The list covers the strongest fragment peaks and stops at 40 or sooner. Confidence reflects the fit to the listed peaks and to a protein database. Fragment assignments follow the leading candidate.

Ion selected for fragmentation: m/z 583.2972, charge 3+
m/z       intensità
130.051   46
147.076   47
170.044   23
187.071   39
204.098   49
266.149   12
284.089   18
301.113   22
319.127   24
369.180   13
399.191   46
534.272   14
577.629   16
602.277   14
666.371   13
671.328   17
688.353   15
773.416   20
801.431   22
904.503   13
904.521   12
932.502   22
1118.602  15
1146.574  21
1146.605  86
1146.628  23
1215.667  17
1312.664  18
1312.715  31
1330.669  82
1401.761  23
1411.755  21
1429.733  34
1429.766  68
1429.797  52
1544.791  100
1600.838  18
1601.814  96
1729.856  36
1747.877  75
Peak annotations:
147.076: y1 +Q
204.098: y2 +G
319.127: y3 +D
602.277: y6 +PSV
534.272: b4
671.328: b5 +H
1146.605: b9
1330.669: b11 +PS
1429.766: b12 +V
1544.791: b13 +D
1601.814: b14 +G
130.051: y1-NH3
187.071: y2-NH3
301.113: y3-H2O
1312.664: b11-H2O
1411.755: b12-H2O
1118.602: a9
1401.761: a12
577.629: precursor-NH3^3
1747.877: precursor
399.191: int. PSVD
Rank 1: VDYRHKFSLPSVDGQ - very high, 99%
Formula: C78H118N22O24 | Monoisotopic mass: 1746.8689 Da | Precursor mass error: +0.5 ppm | Explained intensity: 69% | From protein: Cytokine receptor common subunit gamma (IL2RG, P31785) | Protein positions: 202-216 | Taxon: Homo sapiens | Observed mass: 1746.870 Da | Order not shown by the fragments: V1-R4, K6-L9, P10-S11

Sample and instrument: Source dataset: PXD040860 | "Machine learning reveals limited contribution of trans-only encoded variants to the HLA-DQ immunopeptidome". The sample was sourced from Homo sapiens. Recorded for this sample: run type: fraction series; strain: IHW09072; material: HLA-homozygous B lymphoblastoid cells; medium: RPMI with 15% fetal bovine serum and sodium pyruvate; extract: HLA-DQ-bound peptides (SPVL3 antibody affinity eluate); fraction: RP-HPLC fraction 20. No digest: the peptides were measured without adding a protease. Spectra from TripleTOF 5600.